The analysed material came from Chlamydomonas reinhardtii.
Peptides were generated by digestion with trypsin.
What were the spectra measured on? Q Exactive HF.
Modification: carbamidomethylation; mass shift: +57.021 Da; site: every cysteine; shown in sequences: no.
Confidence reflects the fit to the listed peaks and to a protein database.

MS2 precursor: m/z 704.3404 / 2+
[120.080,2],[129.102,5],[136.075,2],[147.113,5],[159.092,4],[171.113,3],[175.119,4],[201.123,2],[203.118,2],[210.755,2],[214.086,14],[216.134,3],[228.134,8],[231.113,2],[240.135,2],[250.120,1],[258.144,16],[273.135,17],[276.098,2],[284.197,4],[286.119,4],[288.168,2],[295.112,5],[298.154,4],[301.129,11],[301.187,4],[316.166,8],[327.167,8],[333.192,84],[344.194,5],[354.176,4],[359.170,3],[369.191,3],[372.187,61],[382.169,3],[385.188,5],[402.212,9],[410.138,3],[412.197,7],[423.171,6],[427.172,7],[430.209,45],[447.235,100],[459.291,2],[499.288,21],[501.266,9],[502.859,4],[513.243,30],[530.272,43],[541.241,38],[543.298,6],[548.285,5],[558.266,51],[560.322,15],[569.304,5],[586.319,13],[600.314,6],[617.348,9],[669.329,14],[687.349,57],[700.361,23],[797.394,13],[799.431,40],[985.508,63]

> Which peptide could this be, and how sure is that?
{"FM[Oxidation]QWVNSPTGPK": "near certain, 99%"}

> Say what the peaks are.
- immonium F, 120.08
- y1-H2O, 129.10
- y1, 147.11
- immonium W, 159.09
- b2-CH4SO, 231.11
- b2, 295.11
- y3, 301.19
- b3-CH4SO, 359.17
- b3, 423.17
- y5, 499.29
- y10-H2O++, 548.29
- y6, 586.32
- y7, 700.36
- y8, 799.43
- y9, 985.51

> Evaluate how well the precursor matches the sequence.
+0.7 ppm, based on a calculated m/z of 704.3399.

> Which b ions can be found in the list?
b2 and b3.

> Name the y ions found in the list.
y1, y3, y5, y6, y7, y8 and y9.